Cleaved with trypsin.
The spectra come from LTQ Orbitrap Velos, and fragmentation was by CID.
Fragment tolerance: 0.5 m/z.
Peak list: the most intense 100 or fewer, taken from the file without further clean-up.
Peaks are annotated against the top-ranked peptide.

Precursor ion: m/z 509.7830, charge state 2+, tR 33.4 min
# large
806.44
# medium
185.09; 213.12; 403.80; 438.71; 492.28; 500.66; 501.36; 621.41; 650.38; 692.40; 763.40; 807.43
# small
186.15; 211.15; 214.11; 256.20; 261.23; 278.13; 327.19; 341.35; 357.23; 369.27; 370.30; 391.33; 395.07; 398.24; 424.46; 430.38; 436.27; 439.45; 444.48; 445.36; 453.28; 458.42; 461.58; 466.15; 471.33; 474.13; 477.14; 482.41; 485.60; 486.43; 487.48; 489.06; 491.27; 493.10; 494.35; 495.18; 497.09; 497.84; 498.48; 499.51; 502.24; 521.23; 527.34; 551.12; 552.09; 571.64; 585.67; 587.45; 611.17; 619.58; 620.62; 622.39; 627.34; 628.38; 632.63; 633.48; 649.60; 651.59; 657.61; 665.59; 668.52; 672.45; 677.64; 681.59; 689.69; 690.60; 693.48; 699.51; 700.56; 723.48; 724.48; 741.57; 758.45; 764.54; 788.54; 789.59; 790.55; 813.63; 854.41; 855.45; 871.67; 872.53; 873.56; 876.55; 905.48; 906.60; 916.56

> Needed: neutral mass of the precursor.
Evaluating 2 × (m/z − 1.00728) gives 1017.551 Da.

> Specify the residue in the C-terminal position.
It is lysine (K).

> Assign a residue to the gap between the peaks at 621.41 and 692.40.
A residue mass of 71.04, that of alanine (A), matches the observed gap of 70.99.

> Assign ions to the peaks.
185.09 a2, 213.12 b2, 327.19 b3, 398.24 b4, 403.80 y7^2, 492.28 y4, 493.10 y4 iso1, 500.66 p-H2O^2, 621.41 y5, 622.39 y5 iso1, 692.40 y6, 693.48 y6 iso1, 806.44 y7, 807.43 y7 iso1, 872.53 b8, 873.56 b8 iso1, 905.48 y8, 906.60 y8 iso1

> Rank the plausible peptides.
LVNAETIMK, probability 99%

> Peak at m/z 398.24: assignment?
m/z 398.24 represents b4, namely the first 4 residues (LVNA), charge 1+.

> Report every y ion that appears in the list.
y4, y5, y6, y7 and y8.

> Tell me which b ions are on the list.
b2, b3, b4 and b8.

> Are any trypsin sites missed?
Zero.